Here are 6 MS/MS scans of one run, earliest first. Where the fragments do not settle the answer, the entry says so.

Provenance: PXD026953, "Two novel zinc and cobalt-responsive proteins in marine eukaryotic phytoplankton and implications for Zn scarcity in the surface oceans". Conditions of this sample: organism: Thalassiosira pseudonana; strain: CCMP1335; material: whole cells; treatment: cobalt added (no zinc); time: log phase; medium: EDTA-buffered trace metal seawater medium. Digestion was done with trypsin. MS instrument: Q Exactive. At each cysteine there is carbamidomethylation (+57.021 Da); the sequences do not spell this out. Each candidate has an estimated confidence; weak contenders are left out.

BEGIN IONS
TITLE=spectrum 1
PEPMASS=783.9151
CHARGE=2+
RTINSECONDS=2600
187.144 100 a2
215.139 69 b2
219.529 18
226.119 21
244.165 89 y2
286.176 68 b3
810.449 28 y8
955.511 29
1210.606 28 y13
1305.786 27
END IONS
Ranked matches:
  TLAAANASGPNAANVPK, 90%
Mods: none | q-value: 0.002

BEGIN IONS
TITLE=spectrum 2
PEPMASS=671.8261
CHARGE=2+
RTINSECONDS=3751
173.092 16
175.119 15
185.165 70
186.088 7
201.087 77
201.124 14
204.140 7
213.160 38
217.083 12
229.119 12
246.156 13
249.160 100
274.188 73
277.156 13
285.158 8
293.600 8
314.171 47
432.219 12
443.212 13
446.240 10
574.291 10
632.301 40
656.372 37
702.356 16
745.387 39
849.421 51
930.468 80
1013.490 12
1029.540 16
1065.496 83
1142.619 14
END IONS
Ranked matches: not identified

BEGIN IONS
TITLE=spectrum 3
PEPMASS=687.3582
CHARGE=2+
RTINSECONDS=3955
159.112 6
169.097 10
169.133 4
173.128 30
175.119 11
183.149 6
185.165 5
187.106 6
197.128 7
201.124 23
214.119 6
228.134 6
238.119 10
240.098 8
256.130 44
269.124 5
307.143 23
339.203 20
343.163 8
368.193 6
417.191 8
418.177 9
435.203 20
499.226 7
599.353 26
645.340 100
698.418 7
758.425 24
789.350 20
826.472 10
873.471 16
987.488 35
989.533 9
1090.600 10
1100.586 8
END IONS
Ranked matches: no reliable match

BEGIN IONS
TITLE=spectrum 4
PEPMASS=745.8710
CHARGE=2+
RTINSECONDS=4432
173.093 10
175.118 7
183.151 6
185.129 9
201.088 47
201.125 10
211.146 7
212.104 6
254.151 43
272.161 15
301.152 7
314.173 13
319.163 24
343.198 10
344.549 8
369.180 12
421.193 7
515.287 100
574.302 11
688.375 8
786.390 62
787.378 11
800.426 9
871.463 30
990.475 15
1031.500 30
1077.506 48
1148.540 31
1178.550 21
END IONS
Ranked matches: no peptide assigned

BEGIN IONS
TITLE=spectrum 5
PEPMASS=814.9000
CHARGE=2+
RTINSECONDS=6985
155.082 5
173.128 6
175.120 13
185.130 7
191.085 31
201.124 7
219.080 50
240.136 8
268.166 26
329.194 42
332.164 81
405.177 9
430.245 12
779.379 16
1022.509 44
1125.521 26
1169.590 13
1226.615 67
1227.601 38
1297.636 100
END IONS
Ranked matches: not identified

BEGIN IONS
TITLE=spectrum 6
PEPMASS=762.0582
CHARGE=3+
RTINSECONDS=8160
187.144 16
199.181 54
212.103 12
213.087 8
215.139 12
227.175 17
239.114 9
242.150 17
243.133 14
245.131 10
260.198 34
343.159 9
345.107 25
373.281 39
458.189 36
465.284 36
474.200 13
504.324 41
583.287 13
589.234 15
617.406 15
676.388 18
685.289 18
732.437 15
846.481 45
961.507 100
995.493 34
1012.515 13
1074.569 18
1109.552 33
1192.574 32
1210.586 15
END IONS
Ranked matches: no peptide assigned